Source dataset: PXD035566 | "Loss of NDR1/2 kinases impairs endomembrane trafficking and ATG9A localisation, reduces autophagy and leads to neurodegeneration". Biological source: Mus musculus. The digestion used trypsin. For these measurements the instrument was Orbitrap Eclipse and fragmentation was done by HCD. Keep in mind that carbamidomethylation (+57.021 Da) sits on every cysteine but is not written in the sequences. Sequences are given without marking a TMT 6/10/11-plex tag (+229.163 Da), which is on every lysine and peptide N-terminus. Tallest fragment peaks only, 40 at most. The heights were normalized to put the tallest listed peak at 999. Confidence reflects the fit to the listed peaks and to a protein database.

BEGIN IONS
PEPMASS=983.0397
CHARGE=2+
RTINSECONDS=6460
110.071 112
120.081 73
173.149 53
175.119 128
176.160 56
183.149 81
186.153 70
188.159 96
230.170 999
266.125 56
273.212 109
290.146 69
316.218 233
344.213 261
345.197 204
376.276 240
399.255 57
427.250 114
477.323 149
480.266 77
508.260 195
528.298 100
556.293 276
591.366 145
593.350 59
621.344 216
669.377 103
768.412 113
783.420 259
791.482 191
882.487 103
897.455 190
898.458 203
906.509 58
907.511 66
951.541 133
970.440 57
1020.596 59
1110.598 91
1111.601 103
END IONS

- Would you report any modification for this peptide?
  Yes; oxidation on M2.

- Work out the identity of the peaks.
  376.276 = y1 +K, 477.323 = y2 +T, 591.366 = y3 +N, 791.482 = y5 +SL, 906.509 = y6 +D, 344.213 = b1 +N, 427.250 = b2-CH4SO, 556.293 = b3-CH4SO, 669.377 = b4-CH4SO, 783.420 = b5-CH4SO, 882.487 = b6-CH4SO, 1110.598 = b8-CH4SO, 316.218 = a1, 230.170 = whole tag, 907.511 = y6+i, 1111.601 = b8-CH4SO+i

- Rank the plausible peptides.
  NM[+15.9949]ELNVLDSLNTK
Probability: 99%

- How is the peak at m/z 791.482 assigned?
  m/z 791.482: y5, the last 5 residues (SLNTK), charge 1+.

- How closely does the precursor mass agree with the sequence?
  Compared with the calculated m/z (983.0400), the error amounts to -0.3 ppm.

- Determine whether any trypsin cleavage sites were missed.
  None were missed.